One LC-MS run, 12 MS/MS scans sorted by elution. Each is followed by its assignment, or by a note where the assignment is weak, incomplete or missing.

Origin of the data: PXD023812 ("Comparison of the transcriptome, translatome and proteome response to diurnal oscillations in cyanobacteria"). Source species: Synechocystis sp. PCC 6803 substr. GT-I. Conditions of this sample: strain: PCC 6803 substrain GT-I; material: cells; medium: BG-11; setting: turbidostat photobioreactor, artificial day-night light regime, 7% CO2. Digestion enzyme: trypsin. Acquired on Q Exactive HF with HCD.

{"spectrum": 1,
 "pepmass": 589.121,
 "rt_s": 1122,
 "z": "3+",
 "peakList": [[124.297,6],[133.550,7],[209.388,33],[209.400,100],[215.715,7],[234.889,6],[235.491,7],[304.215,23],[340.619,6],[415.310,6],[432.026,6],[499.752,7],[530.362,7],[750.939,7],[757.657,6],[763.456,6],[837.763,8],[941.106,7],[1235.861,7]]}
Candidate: unidentified

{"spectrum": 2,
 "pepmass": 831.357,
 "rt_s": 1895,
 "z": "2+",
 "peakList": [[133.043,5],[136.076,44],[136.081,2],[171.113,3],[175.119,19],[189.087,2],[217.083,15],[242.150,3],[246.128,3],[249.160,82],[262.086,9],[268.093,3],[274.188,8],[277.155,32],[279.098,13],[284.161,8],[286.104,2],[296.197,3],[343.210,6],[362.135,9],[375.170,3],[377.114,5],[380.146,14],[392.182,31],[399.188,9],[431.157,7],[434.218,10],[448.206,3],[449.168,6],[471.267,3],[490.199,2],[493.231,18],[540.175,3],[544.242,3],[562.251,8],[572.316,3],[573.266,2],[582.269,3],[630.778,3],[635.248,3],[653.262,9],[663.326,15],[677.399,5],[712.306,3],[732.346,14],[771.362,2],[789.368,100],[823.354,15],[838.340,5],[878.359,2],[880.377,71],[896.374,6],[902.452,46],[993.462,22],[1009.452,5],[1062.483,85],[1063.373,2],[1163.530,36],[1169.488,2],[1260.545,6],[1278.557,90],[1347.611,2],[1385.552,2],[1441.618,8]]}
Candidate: no confident match

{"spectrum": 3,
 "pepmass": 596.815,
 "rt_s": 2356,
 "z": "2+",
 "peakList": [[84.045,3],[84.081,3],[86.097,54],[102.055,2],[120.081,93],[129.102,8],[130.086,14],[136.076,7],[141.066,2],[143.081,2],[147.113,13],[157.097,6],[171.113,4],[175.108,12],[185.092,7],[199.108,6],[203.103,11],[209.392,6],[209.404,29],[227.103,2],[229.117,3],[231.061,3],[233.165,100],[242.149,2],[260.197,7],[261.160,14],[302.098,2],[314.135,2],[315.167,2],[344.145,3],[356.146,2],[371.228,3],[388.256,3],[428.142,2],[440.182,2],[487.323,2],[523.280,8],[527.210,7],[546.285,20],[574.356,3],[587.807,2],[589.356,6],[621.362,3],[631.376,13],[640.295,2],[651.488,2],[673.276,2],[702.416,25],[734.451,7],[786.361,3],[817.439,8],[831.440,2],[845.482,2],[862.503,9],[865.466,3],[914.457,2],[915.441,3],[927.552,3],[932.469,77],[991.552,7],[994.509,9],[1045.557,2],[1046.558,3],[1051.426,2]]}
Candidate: no reliable match

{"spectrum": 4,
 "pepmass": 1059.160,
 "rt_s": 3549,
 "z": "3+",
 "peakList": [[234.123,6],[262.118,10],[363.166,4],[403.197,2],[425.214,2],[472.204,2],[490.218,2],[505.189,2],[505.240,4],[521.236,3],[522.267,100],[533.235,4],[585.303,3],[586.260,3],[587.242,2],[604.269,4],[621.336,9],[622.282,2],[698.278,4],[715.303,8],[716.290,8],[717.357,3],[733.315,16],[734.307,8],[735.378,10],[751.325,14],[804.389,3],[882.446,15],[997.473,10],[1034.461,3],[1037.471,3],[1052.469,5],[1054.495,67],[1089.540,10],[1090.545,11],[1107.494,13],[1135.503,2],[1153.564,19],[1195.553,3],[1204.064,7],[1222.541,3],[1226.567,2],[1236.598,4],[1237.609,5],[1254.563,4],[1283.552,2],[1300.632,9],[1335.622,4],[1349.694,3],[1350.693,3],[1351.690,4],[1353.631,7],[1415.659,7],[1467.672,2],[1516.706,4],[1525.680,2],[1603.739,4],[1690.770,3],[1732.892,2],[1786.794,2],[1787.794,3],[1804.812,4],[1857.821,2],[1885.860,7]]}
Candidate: unidentified

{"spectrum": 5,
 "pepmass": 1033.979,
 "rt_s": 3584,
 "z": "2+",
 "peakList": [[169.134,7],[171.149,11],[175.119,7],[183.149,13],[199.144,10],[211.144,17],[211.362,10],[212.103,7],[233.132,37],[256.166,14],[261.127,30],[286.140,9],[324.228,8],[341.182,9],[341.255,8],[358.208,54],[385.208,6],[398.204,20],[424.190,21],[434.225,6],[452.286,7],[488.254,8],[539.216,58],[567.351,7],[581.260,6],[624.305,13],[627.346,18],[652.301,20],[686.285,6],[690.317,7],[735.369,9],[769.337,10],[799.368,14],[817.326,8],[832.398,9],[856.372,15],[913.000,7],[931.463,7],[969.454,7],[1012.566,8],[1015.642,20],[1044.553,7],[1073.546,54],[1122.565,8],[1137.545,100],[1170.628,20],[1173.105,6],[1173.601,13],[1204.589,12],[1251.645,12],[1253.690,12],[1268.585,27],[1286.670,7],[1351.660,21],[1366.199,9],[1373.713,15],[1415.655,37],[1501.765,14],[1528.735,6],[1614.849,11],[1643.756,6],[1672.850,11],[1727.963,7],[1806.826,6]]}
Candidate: M(+15.99)IYDIFMPALSSTM(+15.99)TEGK
Reliability: 99%
Share of listed intensity explained: 52% | Bonds covered: 11 of 17
Interpreted peaks: 434.225: y4 | 581.260: y5 | 769.337: y7 | 856.372: y8 | 969.454: y9 | 1137.545: y11 | 1268.585: y12 | 1415.655: y13 | 1528.735: y14 | 1643.756: y15 | 1806.826: y16 | 261.127: b2 | 424.190: b3 | 539.216: b4 | 652.301: b5 | 799.368: b6 | 1073.546: y11-CH4SO | 1204.589: y12-CH4SO | 1351.660: y13-CH4SO | 735.369: b6-CH4SO | 233.132: a2 | 624.305: a5

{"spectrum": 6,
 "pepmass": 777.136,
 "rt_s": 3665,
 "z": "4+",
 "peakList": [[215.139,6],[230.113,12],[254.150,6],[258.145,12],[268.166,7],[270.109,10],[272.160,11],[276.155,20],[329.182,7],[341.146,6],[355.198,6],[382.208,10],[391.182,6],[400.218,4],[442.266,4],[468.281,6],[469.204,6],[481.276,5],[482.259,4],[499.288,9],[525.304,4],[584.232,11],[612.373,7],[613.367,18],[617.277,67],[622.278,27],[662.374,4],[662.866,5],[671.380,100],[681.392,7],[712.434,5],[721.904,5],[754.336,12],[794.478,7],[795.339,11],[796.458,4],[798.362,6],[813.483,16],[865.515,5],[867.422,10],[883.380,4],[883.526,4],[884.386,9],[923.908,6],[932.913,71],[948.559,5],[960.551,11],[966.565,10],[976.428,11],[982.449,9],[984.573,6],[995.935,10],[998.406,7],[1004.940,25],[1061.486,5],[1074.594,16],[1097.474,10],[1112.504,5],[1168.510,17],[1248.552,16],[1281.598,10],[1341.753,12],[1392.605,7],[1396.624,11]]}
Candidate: GLTQVLSLATLGSPGDAQDLADDLHPEDEK
Reliability: 99%
Share of listed intensity explained: 66% | Bonds covered: 21 of 29
Interpreted peaks: 276.155: y2 | 391.182: y3 | 617.277: y5 | 754.336: y6 | 867.422: y7 | 982.449: y8 | 1097.474: y9 | 1168.510: y10 | 1281.598: y11 | 1396.624: y12 | 798.362: y14++ | 884.386: y16++ | 932.913: y17++ | 622.278: y17+++ | 976.428: y18++ | 1004.940: y19++ | 1061.486: y20++ | 272.160: b3 | 400.218: b4 | 499.288: b5 | 612.373: b6 | 883.526: b9 | 984.573: b10 | 258.145: y2-H2O | 923.908: y17-H2O++ | 995.935: y19-H2O++ | 254.150: b3-H2O | 382.208: b4-H2O | 481.276: b5-H2O | 482.259: b5-NH3 | 681.392: b7-H2O | 794.478: b8-H2O | 865.515: b9-H2O | 966.565: b10-H2O | 215.139: internal-LT | 230.113: internal-TQ | 270.109: internal-PGD | 329.182: internal-TQV | 341.146: internal-PGDA | 355.198: internal-LGSP | 442.266: internal-LTQV | 469.204: internal-PGDAQ | 584.232: internal-PGDAQD

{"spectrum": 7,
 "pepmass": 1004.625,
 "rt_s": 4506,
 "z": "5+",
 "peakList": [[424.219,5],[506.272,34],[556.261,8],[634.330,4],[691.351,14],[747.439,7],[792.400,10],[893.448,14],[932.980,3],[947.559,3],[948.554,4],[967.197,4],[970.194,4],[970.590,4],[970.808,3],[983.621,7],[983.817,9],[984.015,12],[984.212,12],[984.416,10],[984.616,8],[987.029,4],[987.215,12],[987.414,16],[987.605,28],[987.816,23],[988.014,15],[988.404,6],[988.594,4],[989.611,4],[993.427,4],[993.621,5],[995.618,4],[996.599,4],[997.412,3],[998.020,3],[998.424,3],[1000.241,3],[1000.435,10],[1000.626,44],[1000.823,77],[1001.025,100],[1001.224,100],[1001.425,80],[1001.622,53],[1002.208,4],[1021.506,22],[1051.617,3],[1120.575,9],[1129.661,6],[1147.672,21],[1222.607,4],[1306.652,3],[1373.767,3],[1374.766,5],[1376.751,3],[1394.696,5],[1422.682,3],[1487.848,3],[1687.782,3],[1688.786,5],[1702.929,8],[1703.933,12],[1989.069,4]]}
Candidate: unknown

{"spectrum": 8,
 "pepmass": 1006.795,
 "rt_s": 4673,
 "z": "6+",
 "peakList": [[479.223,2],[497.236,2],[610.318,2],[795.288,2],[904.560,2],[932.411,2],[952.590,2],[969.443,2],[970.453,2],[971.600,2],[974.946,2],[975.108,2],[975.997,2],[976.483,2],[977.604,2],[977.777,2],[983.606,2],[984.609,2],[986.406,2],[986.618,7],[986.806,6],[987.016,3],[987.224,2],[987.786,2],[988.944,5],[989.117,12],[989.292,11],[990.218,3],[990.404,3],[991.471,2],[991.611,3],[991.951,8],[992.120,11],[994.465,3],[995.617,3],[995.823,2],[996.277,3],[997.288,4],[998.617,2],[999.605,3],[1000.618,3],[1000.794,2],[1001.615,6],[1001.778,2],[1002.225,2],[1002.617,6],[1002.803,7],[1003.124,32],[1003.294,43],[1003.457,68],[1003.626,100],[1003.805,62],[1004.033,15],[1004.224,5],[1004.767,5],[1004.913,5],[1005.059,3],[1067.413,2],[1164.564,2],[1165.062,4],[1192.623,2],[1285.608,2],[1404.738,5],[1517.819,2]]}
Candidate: no reliable match

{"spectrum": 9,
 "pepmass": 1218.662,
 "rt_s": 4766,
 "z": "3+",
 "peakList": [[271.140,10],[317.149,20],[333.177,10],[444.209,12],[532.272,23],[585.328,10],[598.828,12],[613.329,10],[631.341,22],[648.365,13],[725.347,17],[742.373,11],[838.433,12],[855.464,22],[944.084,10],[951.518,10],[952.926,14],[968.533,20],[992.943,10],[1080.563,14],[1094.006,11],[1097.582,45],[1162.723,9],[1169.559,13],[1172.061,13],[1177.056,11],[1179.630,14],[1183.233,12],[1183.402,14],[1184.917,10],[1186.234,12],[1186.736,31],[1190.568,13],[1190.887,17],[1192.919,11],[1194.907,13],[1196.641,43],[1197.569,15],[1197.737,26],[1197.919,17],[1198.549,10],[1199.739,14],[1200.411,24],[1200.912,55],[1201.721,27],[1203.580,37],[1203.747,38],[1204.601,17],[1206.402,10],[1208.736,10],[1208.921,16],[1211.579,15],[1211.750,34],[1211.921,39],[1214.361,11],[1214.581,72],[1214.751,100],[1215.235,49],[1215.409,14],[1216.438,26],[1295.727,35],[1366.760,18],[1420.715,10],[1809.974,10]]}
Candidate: unassigned

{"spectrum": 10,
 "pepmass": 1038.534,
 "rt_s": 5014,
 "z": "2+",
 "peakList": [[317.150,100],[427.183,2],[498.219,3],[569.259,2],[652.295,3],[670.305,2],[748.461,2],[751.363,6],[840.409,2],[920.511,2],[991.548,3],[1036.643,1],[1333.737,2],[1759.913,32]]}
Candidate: unknown

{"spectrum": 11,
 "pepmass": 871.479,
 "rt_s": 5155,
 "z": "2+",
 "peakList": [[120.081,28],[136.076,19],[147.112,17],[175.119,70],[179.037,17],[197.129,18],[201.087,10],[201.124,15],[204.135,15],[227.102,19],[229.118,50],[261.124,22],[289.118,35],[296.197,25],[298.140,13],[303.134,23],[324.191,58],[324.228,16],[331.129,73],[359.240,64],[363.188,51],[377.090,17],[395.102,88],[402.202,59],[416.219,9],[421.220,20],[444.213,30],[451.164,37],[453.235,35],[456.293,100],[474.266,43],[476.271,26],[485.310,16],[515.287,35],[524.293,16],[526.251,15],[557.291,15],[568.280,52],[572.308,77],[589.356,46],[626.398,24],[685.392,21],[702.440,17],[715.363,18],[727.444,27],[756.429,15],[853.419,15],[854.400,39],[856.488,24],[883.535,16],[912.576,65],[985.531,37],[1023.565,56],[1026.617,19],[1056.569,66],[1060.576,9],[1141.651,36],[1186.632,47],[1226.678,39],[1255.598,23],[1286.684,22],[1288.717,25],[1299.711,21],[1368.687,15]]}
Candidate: unidentified

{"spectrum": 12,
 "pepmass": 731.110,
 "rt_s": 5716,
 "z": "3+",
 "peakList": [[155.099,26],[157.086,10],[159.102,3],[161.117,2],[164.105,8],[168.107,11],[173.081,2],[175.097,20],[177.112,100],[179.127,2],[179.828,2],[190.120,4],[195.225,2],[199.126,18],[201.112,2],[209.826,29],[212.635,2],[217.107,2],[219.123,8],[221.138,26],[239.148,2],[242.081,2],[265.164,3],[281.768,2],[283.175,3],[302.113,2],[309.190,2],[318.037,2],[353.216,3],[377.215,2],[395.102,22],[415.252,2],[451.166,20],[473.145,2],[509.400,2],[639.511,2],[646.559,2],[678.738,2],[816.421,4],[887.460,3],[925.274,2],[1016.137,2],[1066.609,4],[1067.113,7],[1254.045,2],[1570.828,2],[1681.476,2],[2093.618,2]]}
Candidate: none found